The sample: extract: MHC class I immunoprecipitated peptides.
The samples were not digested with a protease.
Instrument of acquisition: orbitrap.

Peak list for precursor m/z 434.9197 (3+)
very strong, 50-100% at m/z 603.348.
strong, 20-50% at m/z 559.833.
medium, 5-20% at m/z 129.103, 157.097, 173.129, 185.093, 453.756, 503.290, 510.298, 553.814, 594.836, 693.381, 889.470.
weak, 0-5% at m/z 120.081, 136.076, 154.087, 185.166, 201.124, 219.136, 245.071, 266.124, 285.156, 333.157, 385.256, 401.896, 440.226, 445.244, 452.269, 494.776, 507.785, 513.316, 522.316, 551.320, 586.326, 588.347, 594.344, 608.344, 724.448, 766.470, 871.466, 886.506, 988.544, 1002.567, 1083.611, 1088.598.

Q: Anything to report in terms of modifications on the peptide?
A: Nope.

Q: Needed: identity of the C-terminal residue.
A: Valine [V].

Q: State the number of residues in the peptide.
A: It contains 12 residues.

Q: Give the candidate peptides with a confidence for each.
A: PSIVGRPRHQGV (0.99)

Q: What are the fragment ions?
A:
- a2, 157.097
- int SI-CO, 173.129
- b2, 185.093
- int SI, 201.124
- int HQ, 266.124
- y3-H2O, 285.156
- y4, 440.226
- y8-NH3++, 445.244
- y8++, 453.756
- y9-NH3++, 494.776
- y9++, 503.290
- y10-NH3++, 551.320
- y10++, 559.833
- y11-H2O++, 594.344
- y11-NH3++, 594.836
- y11++, 603.348
- y6, 693.381
- y8-NH3, 889.470
- y9-NH3, 988.544

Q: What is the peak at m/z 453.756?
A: The annotation at m/z 453.756 is y8++, which stands for the last 8 residues (GRPRHQGV), charge 2+.

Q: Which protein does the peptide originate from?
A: Actin, cytoplasmic 2 (ACTG1, P63261), residues 32 to 43 (shared; other genes: 5).